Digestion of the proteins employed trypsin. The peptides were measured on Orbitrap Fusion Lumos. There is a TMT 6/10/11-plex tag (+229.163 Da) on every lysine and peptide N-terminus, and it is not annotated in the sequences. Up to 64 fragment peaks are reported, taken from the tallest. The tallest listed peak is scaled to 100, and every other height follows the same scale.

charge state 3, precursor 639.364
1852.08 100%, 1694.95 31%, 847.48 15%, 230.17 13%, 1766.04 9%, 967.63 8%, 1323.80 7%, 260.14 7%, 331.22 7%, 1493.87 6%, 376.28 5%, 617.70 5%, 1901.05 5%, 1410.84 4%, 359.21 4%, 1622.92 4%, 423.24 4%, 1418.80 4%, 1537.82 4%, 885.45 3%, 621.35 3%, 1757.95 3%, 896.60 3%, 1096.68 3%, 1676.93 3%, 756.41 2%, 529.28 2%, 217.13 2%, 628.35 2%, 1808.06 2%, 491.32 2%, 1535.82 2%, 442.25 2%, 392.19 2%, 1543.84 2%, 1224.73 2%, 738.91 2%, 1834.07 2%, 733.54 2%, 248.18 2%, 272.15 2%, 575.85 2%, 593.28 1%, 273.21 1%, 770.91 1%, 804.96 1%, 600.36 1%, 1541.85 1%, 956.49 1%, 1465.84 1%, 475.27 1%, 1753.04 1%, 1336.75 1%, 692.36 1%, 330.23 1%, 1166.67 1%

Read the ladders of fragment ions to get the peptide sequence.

In neutral form, the 3+ precursor at m/z 639.364 has a mass of 1915.070 Da.

In the y series, reading runs from the C-terminus and begins at water plus a proton (19.018):
y1 376.28: +357.26 = K(+229.16)
y2 733.54: +357.26 = K(+229.16)
y3 896.60: +163.06 = Y
y4 967.63: +71.03 = A
y5 1096.68: +129.05 = E
y6 1224.73: +128.05 = Q
y7 1323.80: +99.07 = V
y8 1410.84: +87.04 = S
Interval from the last y ion to the full peptide (MH+): 505.24 = a gap that fits E + M(+15.99), after taking off the terminal +229.16 (order open)

b ladder, starting at 1.007 for a proton, read from the N-terminus:
b1 359.21: +358.20 = E with the terminal +229.16
b3 593.28: +234.07 = a gap that fits M(+15.99) + S (order open)
b4 692.36: +99.08 = V

Between the cleavages of b 359.21 and y 1410.84, by the precursor mass: 147.03 = M(+15.99)

Sequence matched: EM[Oxidation]SVQEAYKK (theoretical mass 1915.069 Da).

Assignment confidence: near certain, 99%
What each peak is: 376.28 -> y1, 733.54 -> y2, 896.60 -> y3, 967.63 -> y4, 1096.68 -> y5, 1224.73 -> y6, 1323.80 -> y7, 1410.84 -> y8, 359.21 -> b1, 593.28 -> b3, 692.36 -> b4, 770.91 -> b9^2, 1493.87 -> y9-CH4SO, 442.25 -> b2-CH4SO, 529.28 -> b3-CH4SO, 628.35 -> b4-CH4SO, 756.41 -> b5-CH4SO, 885.45 -> b6-CH4SO, 956.49 -> b7-CH4SO, 331.22 -> a1, 230.17 -> cleaved tag